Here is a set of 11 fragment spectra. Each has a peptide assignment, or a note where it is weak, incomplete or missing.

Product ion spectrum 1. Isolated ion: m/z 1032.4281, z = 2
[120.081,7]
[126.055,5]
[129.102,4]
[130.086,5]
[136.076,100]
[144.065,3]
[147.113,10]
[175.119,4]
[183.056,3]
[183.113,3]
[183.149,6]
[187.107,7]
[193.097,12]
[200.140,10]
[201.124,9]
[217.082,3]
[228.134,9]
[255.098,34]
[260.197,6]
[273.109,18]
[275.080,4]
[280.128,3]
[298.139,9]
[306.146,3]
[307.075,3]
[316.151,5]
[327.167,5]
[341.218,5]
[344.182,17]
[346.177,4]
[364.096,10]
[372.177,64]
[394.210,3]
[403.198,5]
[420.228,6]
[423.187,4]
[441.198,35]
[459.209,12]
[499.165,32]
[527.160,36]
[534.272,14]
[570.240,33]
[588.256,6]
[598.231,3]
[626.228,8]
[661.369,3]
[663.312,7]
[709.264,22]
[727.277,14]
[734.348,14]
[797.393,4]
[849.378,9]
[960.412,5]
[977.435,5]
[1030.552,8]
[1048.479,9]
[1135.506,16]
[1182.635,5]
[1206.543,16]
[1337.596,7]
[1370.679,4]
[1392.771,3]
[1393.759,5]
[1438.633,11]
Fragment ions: 147.113 (y1), 260.197 (y2), 420.228 (y3), 534.272 (y4), 663.312 (y5), 734.348 (y6), 849.378 (y7), 977.435 (y8), 1048.479 (y9), 1135.506 (y10), 1206.543 (y11), 1438.633 (y13), 307.075 (b2), 364.096 (b3), 527.160 (b4), 626.228 (b5), 727.277 (b6), 129.102 (y1-H2O), 130.086 (y1-NH3), 403.198 (y3-NH3), 960.412 (y8-NH3), 709.264 (b6-H2O), 499.165 (a4), 598.231 (a5), 183.113 (internal-VT-H2O), 201.124 (internal-VT), 275.080 (internal-NC[+57.0215]), 136.076 (immonium Y)
Hits:
1. C[+39.9949]YGYVTMASAQDAENC[+57.0215]IK: likely

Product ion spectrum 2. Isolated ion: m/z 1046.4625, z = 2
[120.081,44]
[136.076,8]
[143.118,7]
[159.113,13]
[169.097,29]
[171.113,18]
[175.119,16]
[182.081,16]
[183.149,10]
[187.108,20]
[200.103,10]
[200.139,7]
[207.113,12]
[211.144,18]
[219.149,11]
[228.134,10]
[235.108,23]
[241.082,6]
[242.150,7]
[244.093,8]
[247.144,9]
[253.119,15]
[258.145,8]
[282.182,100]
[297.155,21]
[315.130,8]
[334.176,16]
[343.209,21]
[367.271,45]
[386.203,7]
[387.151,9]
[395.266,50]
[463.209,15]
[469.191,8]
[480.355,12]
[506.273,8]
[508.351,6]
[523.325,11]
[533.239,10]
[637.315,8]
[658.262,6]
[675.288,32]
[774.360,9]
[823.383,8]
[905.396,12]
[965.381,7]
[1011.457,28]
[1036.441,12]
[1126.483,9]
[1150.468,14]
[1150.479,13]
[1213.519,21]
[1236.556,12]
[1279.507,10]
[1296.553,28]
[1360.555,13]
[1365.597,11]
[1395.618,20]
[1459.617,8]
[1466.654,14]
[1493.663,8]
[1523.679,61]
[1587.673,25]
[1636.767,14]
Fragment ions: 182.081 (y1), 253.119 (y2), 187.108 (b2), 258.145 (b3), 386.203 (b4), 533.239 (b5), 965.381 (b9), 1150.468 (b11), 1279.507 (b12), 235.108 (y2-H2O), 334.176 (y3-H2O), 169.097 (b2-H2O), 159.113 (a2), 120.081 (immonium F), 136.076 (immonium Y)
Hits:
1. SVAQM[+15.9949]SSEENAENISFVAY: confident

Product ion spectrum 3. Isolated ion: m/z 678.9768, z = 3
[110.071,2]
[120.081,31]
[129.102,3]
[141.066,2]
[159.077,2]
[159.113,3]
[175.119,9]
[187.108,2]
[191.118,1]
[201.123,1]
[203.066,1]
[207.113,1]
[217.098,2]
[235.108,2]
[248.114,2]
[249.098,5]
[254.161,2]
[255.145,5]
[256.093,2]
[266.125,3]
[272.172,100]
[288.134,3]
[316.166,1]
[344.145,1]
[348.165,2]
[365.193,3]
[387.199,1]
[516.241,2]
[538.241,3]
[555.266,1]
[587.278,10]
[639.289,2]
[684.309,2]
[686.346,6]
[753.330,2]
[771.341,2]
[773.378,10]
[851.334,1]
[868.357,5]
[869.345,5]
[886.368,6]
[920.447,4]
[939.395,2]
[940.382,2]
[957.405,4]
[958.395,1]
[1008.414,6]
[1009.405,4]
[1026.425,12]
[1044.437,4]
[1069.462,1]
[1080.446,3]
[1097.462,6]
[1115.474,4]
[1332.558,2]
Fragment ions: 175.119 (y1), 272.172 (y2), 387.199 (y3), 516.241 (y4), 587.278 (y5), 686.346 (y6), 773.378 (y7), 920.447 (y8), 266.125 (b2), 365.193 (b3), 555.266 (b4), 684.309 (b5), 771.341 (b6), 886.368 (b7), 957.405 (b8), 1044.437 (b9), 1115.474 (b10), 254.161 (y2-H2O), 255.145 (y2-NH3), 248.114 (b2-H2O), 249.098 (b2-NH3), 348.165 (b3-NH3), 538.241 (b4-NH3), 753.330 (b6-H2O), 868.357 (b7-H2O), 869.345 (b7-NH3), 939.395 (b8-H2O), 940.382 (b8-NH3), 1026.425 (b9-H2O), 1097.462 (b10-H2O), 1332.558 (b12-NH3), 141.066 (internal-AS-H2O), 159.077 (internal-AS), 159.113 (internal-SV-CO), 187.108 (internal-SV), 203.066 (internal-SD), 207.113 (internal-FS-CO), 217.098 (internal-FS-H2O), 235.108 (internal-FS), 110.071 (immonium H), 120.081 (immonium F)
Hits:
1. QHVW[+3.9949]ESDASAFSVAEDPR: probable

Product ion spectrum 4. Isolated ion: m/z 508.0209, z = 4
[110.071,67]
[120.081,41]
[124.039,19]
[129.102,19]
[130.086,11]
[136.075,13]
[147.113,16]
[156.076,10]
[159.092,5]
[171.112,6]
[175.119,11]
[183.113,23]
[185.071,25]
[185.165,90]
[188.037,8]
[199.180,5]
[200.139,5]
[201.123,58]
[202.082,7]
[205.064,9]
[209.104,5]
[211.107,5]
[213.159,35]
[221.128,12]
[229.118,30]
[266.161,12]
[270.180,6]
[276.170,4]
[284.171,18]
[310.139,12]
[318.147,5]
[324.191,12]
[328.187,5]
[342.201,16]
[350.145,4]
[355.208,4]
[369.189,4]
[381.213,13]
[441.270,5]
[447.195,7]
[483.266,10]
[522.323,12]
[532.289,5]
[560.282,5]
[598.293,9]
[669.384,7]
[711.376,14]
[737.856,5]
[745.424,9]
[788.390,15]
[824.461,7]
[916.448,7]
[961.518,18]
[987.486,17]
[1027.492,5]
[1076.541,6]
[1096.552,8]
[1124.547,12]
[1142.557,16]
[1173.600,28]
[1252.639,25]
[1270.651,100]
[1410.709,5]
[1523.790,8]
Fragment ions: 147.113 (y1), 284.171 (y2), 355.208 (y3), 483.266 (y4), 598.293 (y5), 711.376 (y6), 824.461 (y7), 961.518 (y8), 1076.541 (y9), 1173.600 (y10), 1270.651 (y11), 737.856 (y13++), 213.159 (b2), 342.201 (b3), 441.270 (b4), 129.102 (y1-H2O), 130.086 (y1-NH3), 266.161 (y2-H2O), 1252.639 (y11-H2O), 1410.709 (y13-CH4SO), 1523.790 (y14-CH4SO), 324.191 (b3-H2O), 185.165 (a2), 171.112 (internal-LG), 201.123 (internal-VE-CO), 205.064 (internal-GM[+15.9949]), 209.104 (internal-AH), 211.107 (internal-VE-H2O), 229.118 (internal-VE), 270.180 (internal-VLG), 310.139 (internal-PPD), 318.147 (internal-LGM[+15.9949]), 328.187 (internal-VEV), 350.145 (internal-PDH), 447.195 (internal-PPDH), 560.282 (internal-PPDHL), 110.071 (immonium H)
Hits:
1. IVEVLGM[+15.9949]PPDHLLDQAHK via the M+1 peak: confident

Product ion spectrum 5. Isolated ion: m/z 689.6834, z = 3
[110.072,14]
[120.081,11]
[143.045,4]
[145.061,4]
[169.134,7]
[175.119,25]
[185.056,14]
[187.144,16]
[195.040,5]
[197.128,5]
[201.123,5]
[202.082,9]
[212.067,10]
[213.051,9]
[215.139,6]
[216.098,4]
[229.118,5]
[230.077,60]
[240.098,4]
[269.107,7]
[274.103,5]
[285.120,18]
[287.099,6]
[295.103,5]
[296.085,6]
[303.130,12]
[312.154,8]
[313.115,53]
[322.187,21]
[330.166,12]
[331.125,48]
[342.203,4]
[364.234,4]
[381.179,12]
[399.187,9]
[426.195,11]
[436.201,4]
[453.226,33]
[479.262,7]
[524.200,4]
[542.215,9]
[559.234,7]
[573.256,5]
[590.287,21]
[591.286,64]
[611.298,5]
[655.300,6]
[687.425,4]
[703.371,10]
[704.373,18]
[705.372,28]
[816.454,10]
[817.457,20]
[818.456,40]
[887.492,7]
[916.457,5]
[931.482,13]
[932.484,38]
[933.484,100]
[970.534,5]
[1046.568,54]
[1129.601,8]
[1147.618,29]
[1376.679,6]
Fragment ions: nothing assigned
Hits: unidentified

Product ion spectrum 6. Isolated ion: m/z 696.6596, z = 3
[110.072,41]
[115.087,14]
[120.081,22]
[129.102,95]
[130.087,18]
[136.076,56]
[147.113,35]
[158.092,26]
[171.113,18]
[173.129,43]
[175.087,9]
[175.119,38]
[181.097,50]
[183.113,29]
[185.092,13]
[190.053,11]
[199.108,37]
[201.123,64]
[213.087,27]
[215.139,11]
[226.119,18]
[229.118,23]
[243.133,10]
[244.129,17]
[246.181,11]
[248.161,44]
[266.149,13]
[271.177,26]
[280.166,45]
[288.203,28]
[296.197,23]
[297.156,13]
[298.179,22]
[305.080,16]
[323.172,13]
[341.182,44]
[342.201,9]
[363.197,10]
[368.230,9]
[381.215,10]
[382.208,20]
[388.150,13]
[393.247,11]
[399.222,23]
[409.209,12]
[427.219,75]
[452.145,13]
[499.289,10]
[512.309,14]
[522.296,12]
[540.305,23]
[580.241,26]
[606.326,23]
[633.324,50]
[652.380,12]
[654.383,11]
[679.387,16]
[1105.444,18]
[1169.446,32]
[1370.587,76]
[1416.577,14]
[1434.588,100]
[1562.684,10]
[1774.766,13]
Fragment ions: 147.113 (y1), 248.161 (y2), 580.241 (y5), 1169.446 (y10), 1434.588 (y13), 1562.684 (y14), 1774.766 (y16), 201.123 (b2), 654.383 (b6), 129.102 (y1-H2O), 130.087 (y1-NH3), 1105.444 (y10-CH4SO), 1370.587 (y13-CH4SO), 1416.577 (y13-H2O), 183.113 (b2-H2O), 296.197 (b3-H2O), 393.247 (b4-H2O), 173.129 (a2), 266.149 (internal-PPA), 280.166 (internal-SLP-H2O), 298.179 (internal-SLP), 341.182 (internal-PDK), 606.326 (internal-PDKPPA)
Hits:
1. ISLPDKPPAPTM[+15.9949]EN[+0.9840]GC[+57.0215]DTK: likely

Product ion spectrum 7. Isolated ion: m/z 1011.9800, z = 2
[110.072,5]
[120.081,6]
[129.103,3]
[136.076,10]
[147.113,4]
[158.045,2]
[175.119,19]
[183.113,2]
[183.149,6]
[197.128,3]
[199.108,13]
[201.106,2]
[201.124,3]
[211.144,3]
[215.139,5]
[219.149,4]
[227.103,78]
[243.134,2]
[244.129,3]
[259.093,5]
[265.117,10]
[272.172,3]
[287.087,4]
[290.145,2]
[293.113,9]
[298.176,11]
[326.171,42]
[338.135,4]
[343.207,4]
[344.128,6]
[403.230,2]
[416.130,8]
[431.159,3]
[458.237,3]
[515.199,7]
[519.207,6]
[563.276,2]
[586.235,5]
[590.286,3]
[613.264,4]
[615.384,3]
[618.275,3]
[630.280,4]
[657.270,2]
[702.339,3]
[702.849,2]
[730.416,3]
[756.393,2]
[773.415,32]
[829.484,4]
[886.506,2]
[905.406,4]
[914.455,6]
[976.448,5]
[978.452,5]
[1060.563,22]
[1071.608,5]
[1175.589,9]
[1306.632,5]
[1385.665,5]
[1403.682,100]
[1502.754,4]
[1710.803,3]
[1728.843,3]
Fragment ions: 175.119 (y1), 290.145 (y2), 563.276 (y5), 773.415 (y7), 886.506 (y8), 1060.563 (y10), 1175.589 (y11), 1306.632 (y12), 1403.682 (y13), 702.339 (y13++), 1502.754 (y14), 1728.843 (y16), 293.113 (b2), 519.207 (b4), 618.275 (b5), 458.237 (y4-H2O), 756.393 (y7-NH3), 1385.665 (y13-H2O), 265.117 (a2), 183.113 (internal-SI-H2O), 183.149 (internal-IP-CO), 197.128 (internal-VP), 199.108 (internal-EP-CO), 201.124 (internal-SI), 211.144 (internal-IP), 227.103 (internal-EP), 298.176 (internal-SIP), 326.171 (internal-PEV), 344.128 (internal-PMD), 431.159 (internal-PMDS), 136.076 (immonium Y)
Hits:
1. YEPEVPMDSSIPLSSVDR via the M+2 peak: confident

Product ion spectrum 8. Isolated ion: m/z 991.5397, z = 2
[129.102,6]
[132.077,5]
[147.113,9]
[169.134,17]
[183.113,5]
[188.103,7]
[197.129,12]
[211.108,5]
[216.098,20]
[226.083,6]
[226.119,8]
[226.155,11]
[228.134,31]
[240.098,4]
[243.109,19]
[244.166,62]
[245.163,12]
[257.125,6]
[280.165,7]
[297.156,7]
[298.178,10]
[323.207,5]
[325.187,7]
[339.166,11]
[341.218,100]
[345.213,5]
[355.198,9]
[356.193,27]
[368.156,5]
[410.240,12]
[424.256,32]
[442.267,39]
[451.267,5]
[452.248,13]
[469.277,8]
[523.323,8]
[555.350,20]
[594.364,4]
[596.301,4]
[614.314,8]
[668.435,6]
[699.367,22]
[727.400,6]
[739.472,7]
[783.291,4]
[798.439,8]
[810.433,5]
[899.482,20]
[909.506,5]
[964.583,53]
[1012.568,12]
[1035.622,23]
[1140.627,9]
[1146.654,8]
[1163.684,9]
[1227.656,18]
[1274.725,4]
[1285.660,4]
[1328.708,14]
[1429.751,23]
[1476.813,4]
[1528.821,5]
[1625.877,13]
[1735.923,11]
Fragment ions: 147.113 (y1), 244.166 (y2), 341.218 (y3), 469.277 (y4), 699.367 (y6), 798.439 (y7), 899.482 (y8), 1012.568 (y9), 1140.627 (y10), 1227.656 (y11), 1328.708 (y12), 1429.751 (y13), 1528.821 (y14), 1625.877 (y15), 228.134 (b2), 356.193 (b3), 129.102 (y1-H2O), 226.155 (y2-H2O), 323.207 (y3-H2O), 451.267 (y4-H2O), 452.248 (y4-NH3), 1735.923 (y16-H2O), 211.108 (b2-NH3), 339.166 (b3-NH3), 169.134 (internal-PV-CO), 188.103 (internal-SQ-CO), 197.129 (internal-PV), 216.098 (internal-SQ), 226.119 (internal-QP), 243.109 (internal-NQ), 280.165 (internal-PVT-H2O), 298.178 (internal-PVT), 325.187 (internal-QPV), 442.267 (internal-QLTV), 614.314 (internal-PVTTSQ)
Hits:
1. INQPVTTSQLTVTEQPPK via the M+1 peak: confident

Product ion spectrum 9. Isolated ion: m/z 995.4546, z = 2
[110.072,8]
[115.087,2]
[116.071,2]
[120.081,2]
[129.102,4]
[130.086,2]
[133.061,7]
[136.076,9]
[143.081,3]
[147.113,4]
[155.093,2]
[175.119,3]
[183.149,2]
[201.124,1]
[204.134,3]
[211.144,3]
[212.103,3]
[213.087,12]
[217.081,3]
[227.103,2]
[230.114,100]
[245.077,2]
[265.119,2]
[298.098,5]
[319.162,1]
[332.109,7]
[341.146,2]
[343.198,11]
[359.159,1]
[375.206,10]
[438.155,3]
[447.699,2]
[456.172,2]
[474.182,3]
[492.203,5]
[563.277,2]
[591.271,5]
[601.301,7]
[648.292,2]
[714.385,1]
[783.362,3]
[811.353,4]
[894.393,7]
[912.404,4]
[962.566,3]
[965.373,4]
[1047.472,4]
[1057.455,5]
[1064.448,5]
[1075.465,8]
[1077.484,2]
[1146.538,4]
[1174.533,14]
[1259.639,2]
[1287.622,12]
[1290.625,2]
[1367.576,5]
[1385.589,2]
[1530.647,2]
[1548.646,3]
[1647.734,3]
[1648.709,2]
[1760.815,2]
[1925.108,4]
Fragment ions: 133.061 (y1), 343.198 (y3), 143.081 (b2), 230.114 (b3), 359.159 (b4), 474.182 (b5), 965.373 (b9), 1064.448 (b10), 1385.589 (b13), 1548.646 (b14), 1647.734 (b15), 1760.815 (b16), 213.087 (y2-NH3), 212.103 (b3-H2O), 341.146 (b4-H2O), 456.172 (b5-H2O), 1367.576 (b13-H2O), 1530.647 (b14-H2O), 115.087 (a2), 183.149 (internal-LP-CO), 211.144 (internal-LP), 217.081 (internal-SE), 245.077 (internal-ED), 265.119 (internal-YT), 298.098 (internal-C[+57.0215]H), 332.109 (internal-SED), 492.203 (internal-PPC[+57.0215]H), 591.271 (internal-PPC[+57.0215]HV), 648.292 (internal-PPC[+57.0215]HVG), 110.072 (immonium H), 136.076 (immonium Y)
Hits:
1. AASEDPPC[+57.0215]HVGYTYVLPN: confident

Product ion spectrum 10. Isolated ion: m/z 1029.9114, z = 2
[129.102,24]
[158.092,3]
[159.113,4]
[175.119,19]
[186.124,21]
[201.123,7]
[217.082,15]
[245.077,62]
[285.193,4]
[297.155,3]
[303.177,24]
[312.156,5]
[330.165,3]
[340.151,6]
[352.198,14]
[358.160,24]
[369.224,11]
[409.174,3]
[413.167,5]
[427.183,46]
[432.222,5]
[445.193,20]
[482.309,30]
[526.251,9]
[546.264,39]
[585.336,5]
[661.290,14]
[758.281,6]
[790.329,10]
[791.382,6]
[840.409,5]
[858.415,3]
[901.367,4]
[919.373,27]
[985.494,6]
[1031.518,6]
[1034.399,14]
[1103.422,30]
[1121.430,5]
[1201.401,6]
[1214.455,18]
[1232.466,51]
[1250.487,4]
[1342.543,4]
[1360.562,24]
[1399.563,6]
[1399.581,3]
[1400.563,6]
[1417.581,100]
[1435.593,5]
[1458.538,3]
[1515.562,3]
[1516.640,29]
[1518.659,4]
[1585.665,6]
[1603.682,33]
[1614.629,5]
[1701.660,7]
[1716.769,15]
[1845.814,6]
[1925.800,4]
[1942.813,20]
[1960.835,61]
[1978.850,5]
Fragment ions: 175.119 (y1), 303.177 (y3), 432.222 (y4), 546.264 (y5), 661.290 (y6), 790.329 (y7), 919.373 (y8), 1034.399 (y9), 1201.401 (y10), 1458.538 (y12), 1515.562 (y13), 758.281 (y13++), 1614.629 (y14), 1701.660 (y15), 245.077 (b2), 358.160 (b3), 445.193 (b4), 858.415 (b8), 158.092 (y1-NH3), 901.367 (y8-H2O), 1103.422 (y10-H3PO4), 1232.466 (y11-H3PO4), 1360.562 (y12-H3PO4), 1417.581 (y13-H3PO4), 1516.640 (y14-H3PO4), 1603.682 (y15-H3PO4), 1716.769 (y16-H3PO4), 1845.814 (y17-H3PO4), 340.151 (b3-H2O), 427.183 (b4-H2O), 526.251 (b5-H2O), 840.409 (b8-H2O), 217.082 (a2), 330.165 (a3), 186.124 (internal-GK), 201.123 (internal-LS), 285.193 (internal-VGK)
Hits:
1. DELSVGKES[+79.9663]DEEDNEGAR: probable

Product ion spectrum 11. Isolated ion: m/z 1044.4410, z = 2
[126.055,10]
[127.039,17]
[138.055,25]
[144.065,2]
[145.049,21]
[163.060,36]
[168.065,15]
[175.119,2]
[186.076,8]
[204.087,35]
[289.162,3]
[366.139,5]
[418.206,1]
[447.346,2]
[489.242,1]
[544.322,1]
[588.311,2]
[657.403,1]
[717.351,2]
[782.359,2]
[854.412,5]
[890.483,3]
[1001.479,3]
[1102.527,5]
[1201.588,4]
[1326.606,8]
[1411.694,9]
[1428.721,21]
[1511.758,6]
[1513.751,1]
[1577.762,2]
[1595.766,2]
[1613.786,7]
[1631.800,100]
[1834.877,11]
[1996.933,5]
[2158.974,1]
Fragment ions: nothing assigned
Hits:
1. SDSM[+15.9949]TPIMTVC[+57.0215]SNSNANN[+0.9840]K: unlikely
2. SDSM[+15.9949]TPIMTVC[+57.0215]SN[+0.9840]SNANNK: unlikely
3. SDSM[+15.9949]TPIMTVC[+57.0215]SNSN[+0.9840]ANNK: unlikely
4. SDSM[+15.9949]TPIMTVC[+57.0215]SNSNAN[+0.9840]NK: unlikely

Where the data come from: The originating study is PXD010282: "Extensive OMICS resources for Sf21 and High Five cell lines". The study's record names Spodoptera frugiperda and Trichoplusia ni. Digested with trypsin. Charge deconvolution was applied to those fragments whose charge was readable.